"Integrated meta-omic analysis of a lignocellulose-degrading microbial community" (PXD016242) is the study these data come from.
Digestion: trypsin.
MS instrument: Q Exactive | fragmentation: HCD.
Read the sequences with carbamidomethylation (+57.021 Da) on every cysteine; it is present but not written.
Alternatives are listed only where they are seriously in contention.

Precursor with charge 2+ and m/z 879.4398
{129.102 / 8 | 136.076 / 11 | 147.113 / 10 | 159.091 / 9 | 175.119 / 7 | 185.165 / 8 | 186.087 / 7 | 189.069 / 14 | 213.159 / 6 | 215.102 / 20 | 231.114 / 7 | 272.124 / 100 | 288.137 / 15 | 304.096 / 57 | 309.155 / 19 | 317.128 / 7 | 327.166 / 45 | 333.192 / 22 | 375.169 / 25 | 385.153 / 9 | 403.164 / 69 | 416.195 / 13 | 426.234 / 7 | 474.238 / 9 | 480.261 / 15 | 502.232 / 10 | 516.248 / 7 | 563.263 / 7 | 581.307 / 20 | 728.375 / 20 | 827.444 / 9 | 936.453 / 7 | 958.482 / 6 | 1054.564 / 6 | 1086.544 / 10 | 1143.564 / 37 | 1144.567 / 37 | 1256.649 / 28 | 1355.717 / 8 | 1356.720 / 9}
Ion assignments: y1-18 129.102, y1 147.113, imm(W) 159.091, internal VI-28 185.165, internal GGA 186.087, internal GM 189.069, internal VI 213.159, b2 215.102, internal MV 231.114, b3 272.124, internal GMV 288.137, internal DGM 304.096, internal GGAM 317.128, y2 333.192, a4 375.169, b4-18 385.153, b4 403.164, a5 474.238, y3 480.261, b5 502.232, y4 581.307, y5 728.375, y6 827.444, y7 958.482, y9 1086.544, y10 1143.564, y10 iso1 1144.567, y11 1256.649, y12 1355.717, y12 iso1 1356.720
Putative peptide: VDGMVIGGAMVFTFWK
Reliability: near certain, 99%
PTMs: none
Formula: C83H124N18O20S2
Precursor error: -1.7 ppm
Cleavages seen: 13 of 15
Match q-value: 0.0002
Protein: Phosphoglycerate kinase (pgk, B5Y8I0)
Position in protein: 213-228
Protein's organism: Coprothermobacter proteolyticus
Neutral mass: 1756.865 Da
Order not fixed by the main ion series: V1-D2, G8-A9